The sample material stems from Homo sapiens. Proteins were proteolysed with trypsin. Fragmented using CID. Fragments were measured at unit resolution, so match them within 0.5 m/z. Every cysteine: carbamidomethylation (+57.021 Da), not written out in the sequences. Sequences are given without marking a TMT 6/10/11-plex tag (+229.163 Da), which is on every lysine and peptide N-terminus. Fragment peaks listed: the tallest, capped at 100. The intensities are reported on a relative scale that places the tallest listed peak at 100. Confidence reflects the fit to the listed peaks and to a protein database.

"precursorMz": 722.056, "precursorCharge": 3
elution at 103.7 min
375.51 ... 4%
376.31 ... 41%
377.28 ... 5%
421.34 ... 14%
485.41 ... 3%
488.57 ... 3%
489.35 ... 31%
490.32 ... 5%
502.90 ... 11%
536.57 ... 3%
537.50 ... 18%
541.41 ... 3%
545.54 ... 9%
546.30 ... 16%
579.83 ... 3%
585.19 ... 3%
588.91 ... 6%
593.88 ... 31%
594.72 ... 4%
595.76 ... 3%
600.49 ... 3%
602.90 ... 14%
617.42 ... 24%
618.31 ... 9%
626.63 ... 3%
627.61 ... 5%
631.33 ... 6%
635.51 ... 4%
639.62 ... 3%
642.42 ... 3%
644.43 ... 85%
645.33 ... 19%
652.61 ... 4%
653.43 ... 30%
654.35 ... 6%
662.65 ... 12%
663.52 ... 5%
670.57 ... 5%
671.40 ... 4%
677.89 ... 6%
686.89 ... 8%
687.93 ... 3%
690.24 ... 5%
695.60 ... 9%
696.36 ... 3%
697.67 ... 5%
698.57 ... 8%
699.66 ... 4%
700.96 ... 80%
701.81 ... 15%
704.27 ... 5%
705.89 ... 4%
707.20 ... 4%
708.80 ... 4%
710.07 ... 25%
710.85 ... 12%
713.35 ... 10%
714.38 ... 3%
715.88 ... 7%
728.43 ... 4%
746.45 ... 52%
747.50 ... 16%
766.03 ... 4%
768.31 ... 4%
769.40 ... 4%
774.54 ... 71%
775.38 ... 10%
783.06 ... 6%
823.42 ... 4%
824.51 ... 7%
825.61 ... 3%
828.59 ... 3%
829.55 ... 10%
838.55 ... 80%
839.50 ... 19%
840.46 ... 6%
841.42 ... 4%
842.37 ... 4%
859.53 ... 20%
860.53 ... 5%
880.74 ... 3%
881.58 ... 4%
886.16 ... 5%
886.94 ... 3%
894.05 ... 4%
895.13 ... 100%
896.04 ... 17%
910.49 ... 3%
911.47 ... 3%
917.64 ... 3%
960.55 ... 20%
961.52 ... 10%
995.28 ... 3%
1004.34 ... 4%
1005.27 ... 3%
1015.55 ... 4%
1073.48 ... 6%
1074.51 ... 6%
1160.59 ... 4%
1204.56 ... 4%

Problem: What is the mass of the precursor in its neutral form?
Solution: 2163.146 Da, which is the difference m/z − 1.00728 multiplied by 3.

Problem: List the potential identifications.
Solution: EGCHQYSLTIEQLK, 0.99

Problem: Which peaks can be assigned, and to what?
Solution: y1 = 376.31, y2 = 489.35, y3 = 617.42, y4 = 746.45, y5 = 859.53, y6 = 960.55, y7^2 = 537.50, y9^2 = 662.65, b4 = 713.35, b5^2 = 421.34, b6 = 1004.34, b6^2 = 502.90, b7^2 = 546.30, b8 = 1204.56, b10^2 = 710.07, b11^2 = 774.54, b12^2 = 838.55, b13^2 = 895.13, y4-H2O = 728.43, b8-H2O^2 = 593.88, b9-H2O^2 = 644.43, b10-H2O^2 = 700.96, b12-H2O^2 = 829.55, b8^2 or y13^3 = 602.90, b9^2 or y9-H2O^2 = 653.43, y1+i = 377.28, y2+i = 490.32, y3+i = 618.31, b4+i = 714.38, y4+i = 747.50, y5+i = 860.53, y6+i = 961.52, b6+i = 1005.27

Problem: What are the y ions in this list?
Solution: y1, y2, y3, y4, y5, y6, y7 and y9.

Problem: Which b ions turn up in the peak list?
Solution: b4, b5, b6, b7, b8, b10, b11, b12 and b13.